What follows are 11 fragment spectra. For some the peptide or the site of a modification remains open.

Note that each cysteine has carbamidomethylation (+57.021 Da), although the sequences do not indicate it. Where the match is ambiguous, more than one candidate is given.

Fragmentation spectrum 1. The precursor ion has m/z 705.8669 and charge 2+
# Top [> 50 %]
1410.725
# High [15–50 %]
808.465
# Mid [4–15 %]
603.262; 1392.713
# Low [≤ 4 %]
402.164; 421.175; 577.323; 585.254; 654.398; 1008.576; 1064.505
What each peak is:
  654.398 y6+
  808.465 y8+ +PG
  1008.576 y9+ +K[+72.0211]
  603.262 b5+
  1064.505 b10+
  585.254 b5-H2O+
  1410.725 precursor+
Leading candidate: EESGK[+72.0211]PGAHVTVK
Confidence: 0.40
Precursor neutral mass: 1409.719 Da

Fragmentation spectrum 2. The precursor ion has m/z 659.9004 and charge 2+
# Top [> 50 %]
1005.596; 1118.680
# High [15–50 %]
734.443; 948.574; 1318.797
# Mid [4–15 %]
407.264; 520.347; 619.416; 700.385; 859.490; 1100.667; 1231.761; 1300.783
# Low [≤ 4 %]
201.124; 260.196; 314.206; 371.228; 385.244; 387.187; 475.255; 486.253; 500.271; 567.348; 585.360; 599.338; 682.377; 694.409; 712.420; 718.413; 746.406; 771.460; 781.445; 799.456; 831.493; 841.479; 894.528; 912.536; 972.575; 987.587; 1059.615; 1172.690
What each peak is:
  260.196 y2+ +LK
  407.264 y3+ +F
  520.347 y4+ +L
  619.416 y5+ +V
  734.443 y6+ +D
  948.574 y7+ +K[+86.0368]
  1005.596 y8+ +G
  1118.680 y9+ +L
  1231.761 y10+ +L
  201.124 b2+ +SL
  314.206 b3+ +L
  371.228 b4+ +G
  585.360 b5+ +K[+86.0368]
  700.385 b6+ +D
  799.456 b7+ +V
  912.536 b8+ +L
  1059.615 b9+ +F
  1172.690 b10+ +L
  987.587 y8-H2O+
  1100.667 y9-H2O+
  567.348 b5-H2O+
  682.377 b6-H2O+
  781.445 b7-H2O+
  894.528 b8-H2O+
  771.460 a7+
  1318.797 precursor+
  385.244 internal LGK[+86.0368]
  387.187 internal GK[+86.0368]D
  475.255 internal DVLF
  486.253 internal GK[+86.0368]DV
  500.271 internal LGK[+86.0368]D
Leading candidate: SLLGK[+86.0368]DVLFLK
Confidence: 0.90
Theoretical neutral mass: 1317.7908 Da
Error: -3.4 ppm
Protein: Phosphoglycerate kinase 1 (Pgk1, P09411)
Precursor neutral mass: 1317.786 Da

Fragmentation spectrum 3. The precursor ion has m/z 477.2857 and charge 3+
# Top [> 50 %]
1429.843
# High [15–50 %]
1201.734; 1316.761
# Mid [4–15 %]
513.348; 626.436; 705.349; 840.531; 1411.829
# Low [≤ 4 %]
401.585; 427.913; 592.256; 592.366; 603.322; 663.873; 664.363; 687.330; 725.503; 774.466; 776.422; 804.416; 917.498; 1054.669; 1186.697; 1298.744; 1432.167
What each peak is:
  513.348 y4+
  626.436 y5+ +L
  725.503 y6+ +V
  840.531 y7+ +D
  1054.669 y8+ +K[+86.0368]
  1201.734 y9+ +F
  1316.761 y10+ +D
  705.349 b5+
  804.416 b6+ +V
  917.498 b7+ +L
  1186.697 b9+ +LR
  592.366 y9-H2O++
  1298.744 y10-H2O+
  687.330 b5-H2O+
  776.422 a6+
  1429.843 precursor+
Leading candidate: LDFK[+86.0368]DVLLRPK
Confidence: 0.80
Precursor neutral mass: 1428.835 Da

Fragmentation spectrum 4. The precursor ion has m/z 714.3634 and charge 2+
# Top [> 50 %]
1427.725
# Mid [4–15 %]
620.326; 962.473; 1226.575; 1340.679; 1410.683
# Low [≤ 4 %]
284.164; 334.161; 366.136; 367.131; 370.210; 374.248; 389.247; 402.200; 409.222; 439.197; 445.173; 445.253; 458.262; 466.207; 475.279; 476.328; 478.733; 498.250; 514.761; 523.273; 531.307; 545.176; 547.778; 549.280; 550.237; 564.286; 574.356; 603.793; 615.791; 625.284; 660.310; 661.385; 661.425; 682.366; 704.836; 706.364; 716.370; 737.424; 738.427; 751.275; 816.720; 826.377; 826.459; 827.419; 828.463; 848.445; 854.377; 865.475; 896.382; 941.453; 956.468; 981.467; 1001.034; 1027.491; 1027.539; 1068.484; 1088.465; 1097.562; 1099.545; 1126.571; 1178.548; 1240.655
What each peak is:
  475.279 y3+ +NKK[+86.0368]
  574.356 y4+ +V
  737.424 y5+ +Y
  865.475 y6+ +Q
  1126.571 y8+ +M[+15.9949]N
  620.326 y9++ +L
  854.377 b7+
  458.262 y3-NH3+
  848.445 y6-NH3+
  284.164 b3-H2O+
  1178.548 b10-NH3+
  826.377 a7+
  682.366 precursor-CH4SO++
  1427.725 precursor+
Leading candidate: TSLM[+15.9949]NQYVNKK[+86.0368]
Confidence: 0.20
Also possible: TSLM[+15.9949]NQYVNK[+86.0368]K (prob. 0.20)
Positional isomers that this scan does not fully resolve.
Precursor neutral mass: 1426.712 Da

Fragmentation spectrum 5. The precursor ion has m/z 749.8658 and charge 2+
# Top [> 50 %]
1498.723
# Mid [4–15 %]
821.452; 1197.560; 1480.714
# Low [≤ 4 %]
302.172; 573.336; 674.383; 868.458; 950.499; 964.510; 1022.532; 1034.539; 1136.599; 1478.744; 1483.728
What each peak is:
  573.336 y5+
  674.383 y6+ +T
  821.452 y7+ +F
  950.499 y8+ +E
  1197.560 y10+ +SC
  302.172 b2+ +K[+72.0211]T
  1498.723 precursor+
Leading candidate: K[+72.0211]TSCEFTGDILR
Confidence: 0.40
Precursor neutral mass: 1497.717 Da

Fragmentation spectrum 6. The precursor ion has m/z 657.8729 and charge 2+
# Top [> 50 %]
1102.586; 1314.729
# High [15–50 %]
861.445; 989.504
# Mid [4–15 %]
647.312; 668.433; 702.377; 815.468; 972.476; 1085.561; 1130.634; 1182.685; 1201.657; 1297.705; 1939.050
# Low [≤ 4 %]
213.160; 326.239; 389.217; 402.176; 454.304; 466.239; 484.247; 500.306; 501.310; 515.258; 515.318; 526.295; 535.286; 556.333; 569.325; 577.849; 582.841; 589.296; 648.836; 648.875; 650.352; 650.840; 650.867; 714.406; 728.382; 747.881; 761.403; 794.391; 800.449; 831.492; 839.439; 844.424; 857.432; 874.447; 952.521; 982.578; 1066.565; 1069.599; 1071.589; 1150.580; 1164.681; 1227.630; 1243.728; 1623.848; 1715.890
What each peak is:
  484.247 y4+
  647.312 y5+ +Y
  861.445 y6+ +K[+86.0368]
  989.504 y7+ +Q
  1102.586 y8+ +L
  1201.657 y9+ +V
  213.160 b2+ +IV
  326.239 b3+ +L
  454.304 b4+ +Q
  668.433 b5+ +K[+86.0368]
  831.492 b6+ +Y
  1069.599 b8+ +HT
  1182.685 b9+ +I
  466.239 y4-H2O+
  844.424 y6-NH3+
  972.476 y7-NH3+
  1085.561 y8-NH3+
  526.295 b8-H2O++
  1164.681 b9-H2O+
  582.841 b9-H2O++
  648.875 precursor-H2O++
  402.176 internal YHT
  515.258 internal K[+86.0368]YH
Leading candidate: IVLQK[+86.0368]YHTIN
Confidence: 0.90
Theoretical neutral mass: 1313.7343 Da
Error: -2.3 ppm
Protein: Heterogeneous nuclear ribonucleoproteins A2/B1 (Hnrnpa2b1, O88569)
Precursor neutral mass: 1313.731 Da
Termini: one end was not made by the enzyme

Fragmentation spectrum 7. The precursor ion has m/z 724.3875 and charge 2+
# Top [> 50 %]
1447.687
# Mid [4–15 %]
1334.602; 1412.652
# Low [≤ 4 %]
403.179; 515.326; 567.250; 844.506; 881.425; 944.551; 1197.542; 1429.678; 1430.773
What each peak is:
  515.326 y5+
  944.551 y10+
  403.179 b3+ +SK[+72.0211]D
Leading candidate: SK[+72.0211]DTTASAVAVGLR
Confidence: 0.40
Precursor neutral mass: 1446.760 Da

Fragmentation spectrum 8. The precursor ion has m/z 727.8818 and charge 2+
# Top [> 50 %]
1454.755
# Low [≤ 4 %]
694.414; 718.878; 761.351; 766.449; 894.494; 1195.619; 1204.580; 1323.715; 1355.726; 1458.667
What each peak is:
  694.414 y5+
  894.494 y7+ +EA
  1195.619 y10+ +ETA
  1323.715 y11+ +K
  761.351 b7+
  718.878 precursor-H2O++
  1454.755 precursor+
Leading candidate: MKETAEAYLGK[+86.0368]K
Confidence: 0.35
Also possible: MKETAEAYLGKK[+86.0368] (prob. 0.05)
Positional isomers that this scan does not fully resolve.
Precursor neutral mass: 1453.749 Da

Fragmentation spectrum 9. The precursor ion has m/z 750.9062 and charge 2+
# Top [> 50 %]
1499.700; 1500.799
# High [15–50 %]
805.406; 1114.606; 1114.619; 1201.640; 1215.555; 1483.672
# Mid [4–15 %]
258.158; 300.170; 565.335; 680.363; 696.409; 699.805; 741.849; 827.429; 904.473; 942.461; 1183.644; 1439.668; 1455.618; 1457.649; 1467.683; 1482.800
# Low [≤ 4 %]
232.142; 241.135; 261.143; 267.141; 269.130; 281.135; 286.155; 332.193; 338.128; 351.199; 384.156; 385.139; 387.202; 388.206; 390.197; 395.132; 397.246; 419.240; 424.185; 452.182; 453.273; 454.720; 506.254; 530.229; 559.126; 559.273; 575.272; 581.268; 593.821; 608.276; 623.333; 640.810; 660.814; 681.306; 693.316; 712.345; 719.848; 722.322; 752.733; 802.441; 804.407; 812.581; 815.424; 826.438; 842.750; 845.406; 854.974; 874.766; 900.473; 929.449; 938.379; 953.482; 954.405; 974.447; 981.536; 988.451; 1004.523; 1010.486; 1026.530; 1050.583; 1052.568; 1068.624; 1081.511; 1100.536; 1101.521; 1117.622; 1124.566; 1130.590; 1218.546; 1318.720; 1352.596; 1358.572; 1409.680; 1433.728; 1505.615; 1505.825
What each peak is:
  805.406 y6+
  904.473 y7+ +V
  1114.606 y9+ +PL
  1201.640 y10+ +S
  300.170 b2+ +IW
  387.202 b3+ +S
  696.409 b6+ +PLV
  1500.799 precursor+
Leading candidate: IWSPLVTEEGK[+86.0368]R
Confidence: 0.30
Precursor neutral mass: 1499.798 Da

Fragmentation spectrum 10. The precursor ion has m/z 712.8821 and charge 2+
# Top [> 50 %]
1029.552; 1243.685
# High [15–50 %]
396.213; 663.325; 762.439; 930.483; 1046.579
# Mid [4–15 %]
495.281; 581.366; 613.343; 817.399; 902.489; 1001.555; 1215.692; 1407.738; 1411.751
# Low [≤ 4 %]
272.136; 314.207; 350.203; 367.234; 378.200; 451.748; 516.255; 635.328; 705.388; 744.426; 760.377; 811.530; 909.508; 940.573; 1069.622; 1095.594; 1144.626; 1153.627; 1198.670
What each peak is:
  396.213 y2+ +K[+86.0368]Y
  495.281 y3+ +V
  762.439 y6+ +PGL
  909.508 y7+ +F
  1153.627 y9+ +PF
  272.136 b2+ +DR
  516.255 b4+ +PF
  663.325 b5+ +F
  760.377 b6+ +P
  817.399 b7+ +G
  930.483 b8+ +L
  1029.552 b9+ +V
  1243.685 b10+ +K[+86.0368]
  378.200 y2-H2O+
  613.343 b10-H2O++
  635.328 a5+
  902.489 a8+
  1001.555 a9+
  1215.692 a10+
  314.207 internal VK[+86.0368]
  367.234 internal PGLV
  581.366 internal PGLVK[+86.0368]
Leading candidate: DRPFFPGLVK[+86.0368]Y
Confidence: 0.90
Theoretical neutral mass: 1423.7500 Da
Error: -0.2 ppm
Precursor neutral mass: 1423.750 Da
Termini: one end was not made by the enzyme

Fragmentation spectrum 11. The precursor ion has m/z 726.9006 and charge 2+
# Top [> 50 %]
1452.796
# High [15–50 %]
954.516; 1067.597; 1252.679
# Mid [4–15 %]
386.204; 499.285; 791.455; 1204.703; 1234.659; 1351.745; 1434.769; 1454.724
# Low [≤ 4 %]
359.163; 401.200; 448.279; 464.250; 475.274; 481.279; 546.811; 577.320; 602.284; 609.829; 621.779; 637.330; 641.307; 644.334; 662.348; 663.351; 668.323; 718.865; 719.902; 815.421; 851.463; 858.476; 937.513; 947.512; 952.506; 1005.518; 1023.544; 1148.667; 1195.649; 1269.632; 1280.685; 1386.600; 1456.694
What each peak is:
  448.279 y4+
  577.320 y5+ +E
  791.455 y6+ +K[+86.0368]
  954.516 y7+ +Y
  1067.597 y8+ +L
  1195.649 y9+ +Q
  1252.679 y10+ +G
  1351.745 y11+ +V
  386.204 b4+
  499.285 b5+ +L
  662.348 b6+ +Y
  1005.518 b8+ +K[+86.0368]E
  1234.659 y10-H2O+
  481.279 b5-H2O+
  644.334 b6-H2O+
  858.476 b7-H2O+
  1452.796 precursor+
Leading candidate: TVGQLYK[+86.0368]ESLTK
Confidence: 0.90
Theoretical neutral mass: 1451.7872 Da
Error: -0.4 ppm
Protein: Myosin-10 (Myh10, Q61879)
Precursor neutral mass: 1451.787 Da

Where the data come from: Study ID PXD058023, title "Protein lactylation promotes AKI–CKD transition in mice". Material from Mus musculus was analysed. The protease used was trypsin. Instrument = timsTOF Pro. The peak lists were processed by MaxQuant, which moves fragments of known charge to their 1+ m/z.